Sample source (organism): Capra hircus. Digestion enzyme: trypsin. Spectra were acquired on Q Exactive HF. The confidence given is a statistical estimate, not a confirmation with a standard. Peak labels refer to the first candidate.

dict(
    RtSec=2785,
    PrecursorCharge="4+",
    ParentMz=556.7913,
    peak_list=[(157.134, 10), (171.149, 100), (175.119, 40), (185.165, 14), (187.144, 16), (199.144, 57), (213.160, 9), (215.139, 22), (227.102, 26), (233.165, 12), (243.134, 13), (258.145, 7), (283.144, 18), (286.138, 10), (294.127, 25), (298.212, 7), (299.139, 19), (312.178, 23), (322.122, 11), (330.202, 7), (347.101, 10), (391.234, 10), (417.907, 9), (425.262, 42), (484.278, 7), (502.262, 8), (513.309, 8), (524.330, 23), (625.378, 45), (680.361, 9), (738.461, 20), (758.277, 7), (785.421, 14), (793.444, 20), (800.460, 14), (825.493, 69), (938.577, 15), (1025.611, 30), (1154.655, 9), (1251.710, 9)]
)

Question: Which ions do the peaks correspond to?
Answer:
- y1, 175.119
- y2, 312.178
- y3, 425.262
- y4, 524.330
- y5, 625.378
- y6, 738.461
- y7, 825.493
- y8, 938.577
- y9, 1025.611
- y9(2+), 513.309
- y10, 1154.655
- y11, 1251.710
- y11(3+), 417.907
- b2, 199.144
- b3, 298.212
- b5, 484.278
- a2, 171.149
- int. VL-CO, 185.165
- int. LT-CO, 187.144
- int. VL, 213.160
- int. LT, 215.139
- int. PE, 227.102
- int. VGE, 286.138
- int. GEC(+57.02), 347.101

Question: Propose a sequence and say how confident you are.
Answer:
#1 VVVGEC(+57.02)TNNPESISLTVLHR | 0.99

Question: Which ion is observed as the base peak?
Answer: The m/z 171.149 peak is a2, meaning the first 2 residues (VV), charge 1+, minus CO.